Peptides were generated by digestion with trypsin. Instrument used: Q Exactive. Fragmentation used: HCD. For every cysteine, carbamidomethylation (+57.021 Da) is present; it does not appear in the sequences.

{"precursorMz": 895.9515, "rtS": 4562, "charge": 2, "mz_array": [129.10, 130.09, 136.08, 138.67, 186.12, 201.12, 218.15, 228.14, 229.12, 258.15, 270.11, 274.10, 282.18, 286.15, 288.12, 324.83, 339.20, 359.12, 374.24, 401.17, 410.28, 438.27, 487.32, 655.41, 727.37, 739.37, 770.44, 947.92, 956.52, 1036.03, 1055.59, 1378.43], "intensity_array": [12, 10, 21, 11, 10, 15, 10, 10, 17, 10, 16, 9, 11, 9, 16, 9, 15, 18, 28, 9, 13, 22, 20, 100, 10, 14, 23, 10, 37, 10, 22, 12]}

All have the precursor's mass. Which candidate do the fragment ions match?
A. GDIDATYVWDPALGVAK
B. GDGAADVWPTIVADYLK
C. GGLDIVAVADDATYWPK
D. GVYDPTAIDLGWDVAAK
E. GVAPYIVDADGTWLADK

Choose A, GDIDATYVWDPALGVAK.

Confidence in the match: almost certain, 99%
Fragment matches:
129.10,y1-18
130.09,y1-17
136.08,immonium Y
201.12,y2-17
218.15,y2
228.14,int GVA
229.12,int DI
258.15,a3
270.11,int DAT-18
282.18,int PAL
288.12,int DAT
339.20,int PALG
374.24,y4
401.17,b4
438.27,int PALGV
487.32,y5
655.41,y7
770.44,y8
956.52,y9
1055.59,y10